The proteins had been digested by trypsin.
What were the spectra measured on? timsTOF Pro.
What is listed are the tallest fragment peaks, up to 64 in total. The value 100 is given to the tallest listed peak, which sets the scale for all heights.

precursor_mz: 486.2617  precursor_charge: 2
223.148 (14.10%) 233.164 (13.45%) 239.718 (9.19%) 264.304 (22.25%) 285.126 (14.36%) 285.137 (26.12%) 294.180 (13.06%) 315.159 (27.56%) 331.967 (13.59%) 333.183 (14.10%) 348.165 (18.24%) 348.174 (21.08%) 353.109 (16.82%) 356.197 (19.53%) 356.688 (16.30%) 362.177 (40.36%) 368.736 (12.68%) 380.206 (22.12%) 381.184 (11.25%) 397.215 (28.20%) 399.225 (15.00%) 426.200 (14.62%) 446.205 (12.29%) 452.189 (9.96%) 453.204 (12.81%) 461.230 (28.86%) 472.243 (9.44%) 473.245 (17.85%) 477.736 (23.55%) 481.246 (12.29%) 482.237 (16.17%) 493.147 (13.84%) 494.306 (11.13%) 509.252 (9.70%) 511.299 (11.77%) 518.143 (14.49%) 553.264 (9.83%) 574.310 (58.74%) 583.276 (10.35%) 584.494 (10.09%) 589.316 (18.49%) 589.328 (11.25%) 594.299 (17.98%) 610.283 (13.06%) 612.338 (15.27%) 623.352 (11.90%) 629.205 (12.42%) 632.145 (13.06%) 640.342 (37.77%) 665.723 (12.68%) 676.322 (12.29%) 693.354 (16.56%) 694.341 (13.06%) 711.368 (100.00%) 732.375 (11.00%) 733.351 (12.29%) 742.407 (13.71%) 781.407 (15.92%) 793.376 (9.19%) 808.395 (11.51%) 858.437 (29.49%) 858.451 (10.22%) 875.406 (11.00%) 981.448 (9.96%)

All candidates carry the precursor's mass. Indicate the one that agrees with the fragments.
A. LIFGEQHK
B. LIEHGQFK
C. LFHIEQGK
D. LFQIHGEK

Selected: C, LFHIEQGK.

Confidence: very strong
Labelled peaks: 233.16 [a2] | 315.16 [y3-NH3] | 356.20 [y6(2+)] | 380.21 [b3-H2O] | 461.23 [y4] | 511.30 [b4] | 574.31 [y5] | 640.34 [b5] | 693.35 [y6-H2O] | 694.34 [y6-NH3] | 711.37 [y6] | 808.40 [b7-NH3] | 858.45 [y7]